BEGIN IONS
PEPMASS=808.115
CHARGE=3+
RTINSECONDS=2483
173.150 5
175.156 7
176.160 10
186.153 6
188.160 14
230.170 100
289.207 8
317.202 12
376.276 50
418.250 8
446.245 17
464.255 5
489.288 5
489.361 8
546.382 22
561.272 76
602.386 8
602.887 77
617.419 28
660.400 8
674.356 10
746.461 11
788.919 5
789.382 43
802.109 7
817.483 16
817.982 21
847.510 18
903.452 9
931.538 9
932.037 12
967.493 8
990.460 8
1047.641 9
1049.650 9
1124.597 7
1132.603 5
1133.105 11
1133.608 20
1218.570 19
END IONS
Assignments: 376.276 y1, 489.361 y2, 546.382 y3, 617.419 y4, 746.461 y5, 847.510 y6, 602.887 y7++, 660.400 y8++, 817.483 y11++, 931.538 y13++, 317.202 b1, 446.245 b2, 561.272 b3, 674.356 b4, 789.382 b5, 990.460 b7, 1218.570 b9, 967.493 b14++, 289.207 a1, 418.250 a2, 802.109 precursor-H2O+++, 230.170 tag ion, 817.982 y11++ isotope, 932.037 y13++ isotope
Assignment: [TMT6plex]-SEDLDNSIDK[TMT6plex]TEAGIK[TMT6plex]
P(correct): 0.99
Modifications: a TMT 6/10/11-plex tag on the N-terminus, a TMT 6/10/11-plex tag on K10 and a TMT 6/10/11-plex tag on K16
Formula: C95[13C]12H179N22[15N]3O37
Monoisotopic mass: 2421.3207 Da
Share of listed intensity explained: 81%
Backbone bonds with an ion: 14 of 15
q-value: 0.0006
Species: Mus musculus
Residues the ladder does not order: N6-S7

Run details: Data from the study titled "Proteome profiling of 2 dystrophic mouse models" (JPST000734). Sample species: Mus musculus. Conditions of this sample: strain: C57BL/6 background; material: tibialis anterior muscle; health: mixed: healthy and Duchenne muscular dystrophy models; multiplexed genotypes: wild type, mdx, mdx52 (3 mice each); fraction: IEF fraction 22. The digestion used trypsin. How were the spectra acquired? On Q Exactive, using HCD.